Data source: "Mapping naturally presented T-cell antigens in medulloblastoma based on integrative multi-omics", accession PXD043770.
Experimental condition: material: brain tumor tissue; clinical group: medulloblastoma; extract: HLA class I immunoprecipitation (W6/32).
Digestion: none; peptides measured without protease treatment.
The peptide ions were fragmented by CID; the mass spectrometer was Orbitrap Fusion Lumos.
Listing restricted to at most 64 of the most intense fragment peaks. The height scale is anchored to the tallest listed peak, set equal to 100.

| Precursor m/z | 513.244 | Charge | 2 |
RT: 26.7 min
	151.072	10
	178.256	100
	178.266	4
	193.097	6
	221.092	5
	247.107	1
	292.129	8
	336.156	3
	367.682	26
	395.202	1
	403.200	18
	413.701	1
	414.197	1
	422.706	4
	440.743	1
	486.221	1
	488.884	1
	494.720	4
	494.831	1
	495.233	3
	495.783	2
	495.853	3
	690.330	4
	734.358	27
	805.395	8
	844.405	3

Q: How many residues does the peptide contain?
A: 9 residues long.

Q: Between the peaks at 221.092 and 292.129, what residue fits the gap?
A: The residue matching the gap of 71.037 is alanine (A), residue mass 71.037.

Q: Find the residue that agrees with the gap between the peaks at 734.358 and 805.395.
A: The interval measures 71.037 and matches alanine (A), residue mass 71.037.

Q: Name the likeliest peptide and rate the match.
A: GYAPNQGRY (prob. 95%)

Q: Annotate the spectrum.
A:
ion	m/z
a2	193.097
b2	221.092
b3	292.129
y6++	367.682
y3	395.202
y7++	403.200
b8-H2O++	413.701
b8-NH3++	414.197
b8++	422.706
y6	734.358
y7	805.395
b8	844.405

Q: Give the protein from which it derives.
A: Lipoma-preferred partner (LPP, Q93052), residues 288 to 296.

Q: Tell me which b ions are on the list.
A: b2, b3 and b8.

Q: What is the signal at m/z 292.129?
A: m/z 292.129: b3, the first 3 residues (GYA), charge 1+.